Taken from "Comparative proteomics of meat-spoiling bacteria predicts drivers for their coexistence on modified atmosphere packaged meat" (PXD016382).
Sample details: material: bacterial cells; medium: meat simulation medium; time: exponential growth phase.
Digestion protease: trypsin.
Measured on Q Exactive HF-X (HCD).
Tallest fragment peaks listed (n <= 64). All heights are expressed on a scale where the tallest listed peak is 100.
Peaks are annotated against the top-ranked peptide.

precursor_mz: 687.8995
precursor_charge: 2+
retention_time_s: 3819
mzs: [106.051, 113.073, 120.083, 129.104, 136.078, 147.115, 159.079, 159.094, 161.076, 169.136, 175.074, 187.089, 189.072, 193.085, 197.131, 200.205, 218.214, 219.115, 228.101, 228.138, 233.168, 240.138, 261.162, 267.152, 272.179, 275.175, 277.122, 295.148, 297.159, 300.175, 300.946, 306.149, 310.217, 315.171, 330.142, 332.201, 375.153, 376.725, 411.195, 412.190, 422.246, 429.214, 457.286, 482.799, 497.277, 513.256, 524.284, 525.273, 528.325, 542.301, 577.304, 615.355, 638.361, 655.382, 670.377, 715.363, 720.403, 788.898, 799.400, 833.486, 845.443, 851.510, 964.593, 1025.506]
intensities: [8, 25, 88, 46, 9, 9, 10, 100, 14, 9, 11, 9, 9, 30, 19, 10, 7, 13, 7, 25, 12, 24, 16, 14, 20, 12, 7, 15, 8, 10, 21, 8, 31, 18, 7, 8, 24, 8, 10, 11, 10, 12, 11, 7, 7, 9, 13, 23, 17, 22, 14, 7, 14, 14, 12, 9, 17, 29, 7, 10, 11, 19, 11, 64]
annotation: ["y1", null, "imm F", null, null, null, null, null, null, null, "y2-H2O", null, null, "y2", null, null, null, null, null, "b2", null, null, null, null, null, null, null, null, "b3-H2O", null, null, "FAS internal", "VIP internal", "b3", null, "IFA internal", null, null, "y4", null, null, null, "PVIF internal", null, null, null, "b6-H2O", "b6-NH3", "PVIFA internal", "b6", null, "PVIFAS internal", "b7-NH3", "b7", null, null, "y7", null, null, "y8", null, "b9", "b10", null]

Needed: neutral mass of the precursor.
Mass (neutral) 1373.784 Da, computed as (m/z − 1.00728) × 2.

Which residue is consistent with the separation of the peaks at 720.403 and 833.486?
gap=113.083; residue=leucine or isoleucine (L/I); residue mass=113.084

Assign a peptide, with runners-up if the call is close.
INSAGVIPVIFASS
Conf.: fairly confident, 90%

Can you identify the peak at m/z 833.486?
Assignment for m/z 833.486: y8, i.e. the last 8 residues (IPVIFASS), charge 1+.